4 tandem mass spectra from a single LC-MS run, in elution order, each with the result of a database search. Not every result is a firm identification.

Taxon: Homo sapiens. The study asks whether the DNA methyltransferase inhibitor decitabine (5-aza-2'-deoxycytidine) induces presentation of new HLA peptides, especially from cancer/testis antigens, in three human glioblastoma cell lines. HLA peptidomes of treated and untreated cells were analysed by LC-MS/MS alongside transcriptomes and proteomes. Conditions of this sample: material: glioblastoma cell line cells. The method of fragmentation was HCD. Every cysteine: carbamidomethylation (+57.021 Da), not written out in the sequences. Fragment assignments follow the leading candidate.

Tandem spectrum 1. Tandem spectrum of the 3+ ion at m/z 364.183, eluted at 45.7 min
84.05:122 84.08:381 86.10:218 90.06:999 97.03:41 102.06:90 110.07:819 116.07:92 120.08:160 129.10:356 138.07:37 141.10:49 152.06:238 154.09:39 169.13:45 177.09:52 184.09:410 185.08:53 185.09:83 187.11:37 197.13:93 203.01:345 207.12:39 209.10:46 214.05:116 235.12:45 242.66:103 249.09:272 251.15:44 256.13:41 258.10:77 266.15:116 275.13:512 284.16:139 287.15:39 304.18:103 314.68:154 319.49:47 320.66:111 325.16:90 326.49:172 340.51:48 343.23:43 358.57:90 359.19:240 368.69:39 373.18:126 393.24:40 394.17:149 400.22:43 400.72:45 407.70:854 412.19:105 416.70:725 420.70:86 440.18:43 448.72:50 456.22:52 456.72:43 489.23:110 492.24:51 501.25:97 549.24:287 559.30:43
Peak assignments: y1 +A at 90.06 | y2 +P at 187.11 | y3 +P at 284.16 | y7(2+) at 359.19 | b9(2+) at 501.25 | y3-H2O at 266.15 | b9-H2O(2+) at 492.24 | immonium Q-NH3 at 84.05 | immonium H at 110.07
Proposed peptides:
- [Acetyl]-HPPAPHQPPA [35%]
- FRHTKEDSA [25%]
- anything else [40%]
Another sequence also explains some of the peaks.

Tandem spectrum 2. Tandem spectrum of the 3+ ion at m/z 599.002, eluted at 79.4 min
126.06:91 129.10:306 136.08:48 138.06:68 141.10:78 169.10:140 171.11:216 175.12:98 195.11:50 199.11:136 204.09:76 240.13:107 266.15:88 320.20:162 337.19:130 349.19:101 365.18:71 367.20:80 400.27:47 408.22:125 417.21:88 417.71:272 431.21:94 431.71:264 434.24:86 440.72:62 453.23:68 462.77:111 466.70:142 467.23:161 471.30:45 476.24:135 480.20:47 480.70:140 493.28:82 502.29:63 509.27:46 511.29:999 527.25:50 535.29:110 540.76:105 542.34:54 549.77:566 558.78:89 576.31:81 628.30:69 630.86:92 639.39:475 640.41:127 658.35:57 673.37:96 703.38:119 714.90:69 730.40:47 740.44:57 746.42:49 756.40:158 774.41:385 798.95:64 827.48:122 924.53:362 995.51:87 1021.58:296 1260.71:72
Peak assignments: y1 +R at 175.12 | y3 +PK at 400.27 | y4 +A at 471.30 | y5 +A at 542.34 | y6 +P at 639.39 | y6(2+) at 320.20 | y7 +T at 740.44 | y8 +S at 827.48 | y9 +P at 924.53 | y9(2+) at 462.77 | y10 +P at 1021.58 | y10(2+) at 511.29 | y13 +PAA at 1260.71 | y13(2+) at 630.86 | y15(2+) +PA at 714.90 | y17(2+) +PA at 798.95 | b2 +TP at 199.11 | b4 +PA at 367.20 | b6 +PA at 535.29 | b8 +PA at 703.38 | b9 +A at 774.41 | y10-H2O(2+) at 502.29 | b4-H2O at 349.19 | b9-H2O at 756.40 | a2 at 171.11 | a9 at 746.42 | PA-CO internal at 141.10 | PA internal at 169.10 | PP internal at 195.11 | APA internal at 240.13 | PPA internal at 266.15 | PAPA internal at 337.19 | PAPAA internal at 408.22 | PPAPA internal at 434.24
Proposed peptides:
- TPPAPAPAAPPSTPAAPKR [99%]
Chemical formula: C81H131N23O23

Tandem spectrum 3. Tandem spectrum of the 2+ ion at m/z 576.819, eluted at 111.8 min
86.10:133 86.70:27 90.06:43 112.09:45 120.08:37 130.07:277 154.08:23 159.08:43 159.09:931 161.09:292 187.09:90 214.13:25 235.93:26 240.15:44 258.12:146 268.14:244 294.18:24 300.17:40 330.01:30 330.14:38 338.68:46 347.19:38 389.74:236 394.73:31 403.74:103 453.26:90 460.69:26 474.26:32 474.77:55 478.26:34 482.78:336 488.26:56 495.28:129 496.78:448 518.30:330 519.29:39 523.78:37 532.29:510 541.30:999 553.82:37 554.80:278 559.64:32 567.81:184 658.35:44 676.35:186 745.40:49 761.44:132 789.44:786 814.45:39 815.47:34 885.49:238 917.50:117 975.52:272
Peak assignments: y1 +A at 90.06 | y2 +A at 161.09 | y6 at 658.35 | y7 +R at 814.45 | y8 +A at 885.49 | b2 +[Gln->pyro-Glu]-QR at 268.14 | b4 +AR at 495.28 | b6(2+) +PT at 347.19 | b7(2+) +L at 403.74 | b8(2+) +W at 496.78 | b9(2+) +A at 532.29 | b4-NH3 at 478.26 | b6-NH3 at 676.35 | b6-NH3(2+) at 338.68 | b7-NH3 at 789.44 | b7-H2O(2+) at 394.73 | b8-NH3 at 975.52 | b8-NH3(2+) at 488.26 | b9-NH3(2+) at 523.78 | a2 at 240.15 | precursor-H2O(2+) at 567.81 | WA internal at 258.12 | LW internal at 300.17 | immonium L/I at 86.10 | immonium R-NH3 at 112.09 | immonium W at 159.09
Proposed peptides:
- [Gln->pyro-Glu]-QRARPTLWAA [99%]
Chemical formula: C52H81N17O13

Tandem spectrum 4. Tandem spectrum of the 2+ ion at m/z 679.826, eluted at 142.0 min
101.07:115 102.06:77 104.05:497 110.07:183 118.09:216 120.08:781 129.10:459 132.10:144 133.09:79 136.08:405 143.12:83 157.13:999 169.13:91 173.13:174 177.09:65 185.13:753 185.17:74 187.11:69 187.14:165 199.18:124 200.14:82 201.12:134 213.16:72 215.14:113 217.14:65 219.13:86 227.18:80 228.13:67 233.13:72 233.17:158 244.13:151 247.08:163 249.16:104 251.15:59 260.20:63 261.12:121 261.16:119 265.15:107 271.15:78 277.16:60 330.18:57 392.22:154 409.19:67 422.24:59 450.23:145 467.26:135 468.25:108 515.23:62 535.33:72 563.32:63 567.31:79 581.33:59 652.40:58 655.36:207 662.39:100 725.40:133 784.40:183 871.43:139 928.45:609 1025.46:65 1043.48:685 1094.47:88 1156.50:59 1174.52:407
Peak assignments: y1 +V at 118.09 | y2 +F at 265.15 | y5 +SRF at 655.36 | y6 +E at 784.40 | y7 +S at 871.43 | y8 +G at 928.45 | y9 +N[Deamidated] at 1043.48 | y10 +M at 1174.52 | b2 +AL at 185.13 | y10-H2O at 1156.50 | a2 at 157.13 | MN[Deamidated] internal at 247.08 | immonium E at 102.06 | immonium M at 104.05 | immonium F at 120.08
Proposed peptides:
- ALMN[Deamidated]GSESRFFV [99%]
Chemical formula: C60H91N15O19S